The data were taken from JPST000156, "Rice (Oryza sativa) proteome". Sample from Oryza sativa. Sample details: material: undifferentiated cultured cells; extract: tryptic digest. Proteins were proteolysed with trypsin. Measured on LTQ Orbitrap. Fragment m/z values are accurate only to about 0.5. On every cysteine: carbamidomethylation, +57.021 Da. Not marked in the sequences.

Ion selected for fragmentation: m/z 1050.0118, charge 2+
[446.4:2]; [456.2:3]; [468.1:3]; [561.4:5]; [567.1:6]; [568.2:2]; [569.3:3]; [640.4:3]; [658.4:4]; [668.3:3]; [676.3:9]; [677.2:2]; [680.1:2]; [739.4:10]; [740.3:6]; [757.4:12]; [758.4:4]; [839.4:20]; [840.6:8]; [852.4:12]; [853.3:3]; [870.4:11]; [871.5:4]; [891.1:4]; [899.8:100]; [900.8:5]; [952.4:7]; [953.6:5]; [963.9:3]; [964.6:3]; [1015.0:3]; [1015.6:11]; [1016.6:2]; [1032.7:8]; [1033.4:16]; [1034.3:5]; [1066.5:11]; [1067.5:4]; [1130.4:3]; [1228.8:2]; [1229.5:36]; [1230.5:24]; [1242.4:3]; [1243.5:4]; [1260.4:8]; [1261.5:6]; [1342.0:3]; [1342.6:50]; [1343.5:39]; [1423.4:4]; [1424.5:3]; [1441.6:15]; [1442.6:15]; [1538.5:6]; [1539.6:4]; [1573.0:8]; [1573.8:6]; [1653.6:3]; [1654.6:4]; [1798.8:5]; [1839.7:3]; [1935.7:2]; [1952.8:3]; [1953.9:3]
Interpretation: ATEPQMVLYNIYDDWLK (very high)
Calculated monoisotopic mass: 2098.0081 Da | Error: +0.4 ppm | Matched intensity: 84% | Bonds covered: 13 of 16 | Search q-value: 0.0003 | Observed mass: 2098.009 Da
Assignments: {"y(3)+": 446.4, "y(4)+": 561.4, "y(5)+": 676.3, "y(6)+": 839.4, "y(7)+": 952.4, "y(8)+": 1066.5, "y(9)+": 1229.5, "y(10)+": 1342.6, "y(11)+": 1441.6, "y(14)++": 899.8, "y(15)++": 963.9, "b(7)+": 757.4, "b(8)+": 870.4, "b(9)+": 1033.4, "b(11)+": 1260.4, "b(13)+": 1538.5, "b(14)+": 1653.6, "b(15)+": 1839.7, "b(16)+": 1952.8, "b(6)-H2O+": 640.4, "b(7)-H2O+": 739.4, "b(8)-H2O+": 852.4, "b(9)-H2O+": 1015.6, "b(10)-NH3+": 1130.4, "b(11)-H2O+": 1242.4, "b(11)-NH3+": 1243.5, "b(16)-NH3+": 1935.7, "y(5)+ isotope": 677.2, "b(7)+ isotope": 758.4, "y(6)+ isotope": 840.6, "b(8)+ isotope": 871.5, "b(9)-H2O+ isotope": 1016.6, "b(9)+ isotope": 1034.3, "y(8)+ isotope": 1067.5, "y(9)+ isotope": 1230.5, "b(11)+ isotope": 1261.5, "y(10)+ isotope": 1343.5, "y(11)+ isotope": 1442.6, "b(13)+ isotope": 1539.6, "b(14)+ isotope": 1654.6, "b(16)+ isotope": 1953.9}